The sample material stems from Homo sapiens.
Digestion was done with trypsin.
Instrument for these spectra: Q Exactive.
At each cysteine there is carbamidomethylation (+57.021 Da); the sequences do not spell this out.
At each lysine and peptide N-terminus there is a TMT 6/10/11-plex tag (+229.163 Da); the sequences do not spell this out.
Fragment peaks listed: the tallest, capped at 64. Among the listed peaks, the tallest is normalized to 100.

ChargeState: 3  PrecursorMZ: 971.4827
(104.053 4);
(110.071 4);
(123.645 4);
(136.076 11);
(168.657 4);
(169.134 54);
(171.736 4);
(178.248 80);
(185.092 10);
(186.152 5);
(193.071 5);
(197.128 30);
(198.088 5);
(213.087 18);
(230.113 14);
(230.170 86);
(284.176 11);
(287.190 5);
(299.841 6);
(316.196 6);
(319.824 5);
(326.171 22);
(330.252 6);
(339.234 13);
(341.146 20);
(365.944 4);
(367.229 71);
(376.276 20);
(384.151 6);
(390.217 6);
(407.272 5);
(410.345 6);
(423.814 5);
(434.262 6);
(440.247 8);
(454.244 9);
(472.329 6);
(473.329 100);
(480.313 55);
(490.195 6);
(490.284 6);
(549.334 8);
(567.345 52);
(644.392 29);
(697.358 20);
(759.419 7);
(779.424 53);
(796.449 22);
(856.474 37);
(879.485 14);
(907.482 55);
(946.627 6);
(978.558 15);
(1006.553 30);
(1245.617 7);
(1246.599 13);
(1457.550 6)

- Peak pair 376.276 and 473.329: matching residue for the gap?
  That is a gap of 97.053, so it matches proline (P) (residue mass 97.053).

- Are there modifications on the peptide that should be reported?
  Negative.

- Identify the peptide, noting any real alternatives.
  HISPDQVPVEYGGTMTDPDGNPK
Probability correct: 90%

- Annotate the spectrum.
  376.276 = y1 +K | 473.329 = y2 +P | 644.392 = y4 +GN | 759.419 = y5 +D | 856.474 = y6 +P | 367.229 = b1 +H | 480.313 = b2 +I | 567.345 = b3 +S | 284.176 = b3^2 | 779.424 = b5 +PD | 390.217 = b5^2 | 907.482 = b6 +Q | 454.244 = b6^2 | 1006.553 = b7 +V | 549.334 = b3-18 | 339.234 = a1 | 879.485 = a6 | 978.558 = a7 | 169.134 = int. VP-28 | 185.092 = int. SP | 197.128 = int. VP | 213.087 = int. PD | 326.171 = int. PVE | 341.146 = int. PDQ | 384.151 = int. PDGN | 104.053 = imm(M) | 110.071 = imm(H) | 136.076 = imm(Y) | 230.170 = whole tag

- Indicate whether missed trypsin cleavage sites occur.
  No site was missed.

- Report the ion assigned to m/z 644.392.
  Ion y4 is the peak at m/z 644.392: the last 4 residues (GNPK), charge 1+.